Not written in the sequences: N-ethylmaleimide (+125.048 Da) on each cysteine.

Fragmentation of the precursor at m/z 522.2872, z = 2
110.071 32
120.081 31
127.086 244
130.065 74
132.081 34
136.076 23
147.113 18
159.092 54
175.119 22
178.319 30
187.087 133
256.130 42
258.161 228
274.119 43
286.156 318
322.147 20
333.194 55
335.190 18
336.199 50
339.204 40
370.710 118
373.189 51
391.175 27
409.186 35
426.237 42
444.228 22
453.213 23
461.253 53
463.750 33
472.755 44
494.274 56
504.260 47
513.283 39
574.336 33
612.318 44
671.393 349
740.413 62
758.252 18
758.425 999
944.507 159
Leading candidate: VWSPLQWK [0.99]
Precursor error: -0.1 ppm; Matched intensity: 75%; Cleavages seen: 7 of 7; Observed mass: 1042.560 Da
Fragment assignments: y1+ (147.113); y2+ (333.194); y3+ (461.253); y4+ (574.336); y5+ (671.393); y5++ (336.199); y6+ (758.425); y7+ (944.507); y7++ (472.755); b2+ (286.156); b3+ (373.189); y3-NH3+ (444.228); y6-H2O+ (740.413); y6-H2O++ (370.710); y7-H2O++ (463.750); a2+ (258.161); p-H2O++ (513.283); int(WS) (274.119); int(PLQ) (339.204); int(SPLQ) (426.237); imm. W (159.092)

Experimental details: The study's record names Yarrowia lipolytica and Rhodotorula toruloides. Digestion: trypsin. Fragmentation was carried out by HCD.